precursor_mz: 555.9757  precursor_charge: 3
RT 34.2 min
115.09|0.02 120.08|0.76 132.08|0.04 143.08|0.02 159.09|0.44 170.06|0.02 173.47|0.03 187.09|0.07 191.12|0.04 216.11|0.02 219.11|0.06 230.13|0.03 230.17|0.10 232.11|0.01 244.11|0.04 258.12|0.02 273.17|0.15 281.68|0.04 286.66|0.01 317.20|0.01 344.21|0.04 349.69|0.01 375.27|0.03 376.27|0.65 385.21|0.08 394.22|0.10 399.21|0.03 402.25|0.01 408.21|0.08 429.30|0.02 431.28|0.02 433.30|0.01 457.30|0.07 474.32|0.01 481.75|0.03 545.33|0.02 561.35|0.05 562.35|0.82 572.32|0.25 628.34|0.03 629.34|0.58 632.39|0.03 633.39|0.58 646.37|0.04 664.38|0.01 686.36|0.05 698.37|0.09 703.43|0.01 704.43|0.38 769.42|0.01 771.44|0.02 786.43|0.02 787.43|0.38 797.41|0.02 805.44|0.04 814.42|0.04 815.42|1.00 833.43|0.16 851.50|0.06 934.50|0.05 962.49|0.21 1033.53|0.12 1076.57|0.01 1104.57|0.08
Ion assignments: 815.42 b_5; 562.35 y_2; 120.08 immonium F; 376.27 y_1; 633.39 y_3; 629.34 b_4; 159.09 immonium W; 704.43 y_4; 787.43 a_5; 572.32 b_3; 962.49 b_6; 273.17 y_2-NH3^2; 1033.53 b_7; 230.17 cleaved tag; 1104.57 b_8; 457.30 b_2; 851.50 y_5; 219.11 internal FA; 934.50 a_6; 281.68 y_2^2; 344.21 b_1; 244.11 internal GW; 191.12 internal FA-CO; 230.13 internal AW-CO; 258.12 internal AW; 797.41 b_5-H2O; 115.09 internal AA-CO; 545.33 y_2-NH3; 216.11 internal GW-CO; 429.30 a_2; 143.08 internal AA; 317.20 y_3^2; 1076.57 a_8
Assignment: (tmt)-NLDGWFAAWK(tmt) [near certain, 99%]
Monoisotopic mass: 1664.9081 Da; Precursor error: -1.7 ppm; Explained intensity: 86%; Backbone bonds with an ion: 9 of 9; Stretches of unproven order: none

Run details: Sample origin: Thermochaetoides thermophila. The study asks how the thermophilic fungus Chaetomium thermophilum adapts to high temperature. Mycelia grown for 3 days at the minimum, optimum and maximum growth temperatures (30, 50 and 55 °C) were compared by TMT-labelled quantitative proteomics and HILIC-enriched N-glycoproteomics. Sample conditions: strain: CGMCC 3.17990; material: mycelium; medium: CCM medium; time: 3 days growth; temperature: 30, 50 and 55 °C mixed in one TMT set; fraction: 6. Protease used: trypsin. MS/MS on Q Exactive Plus, fragmentation by HCD.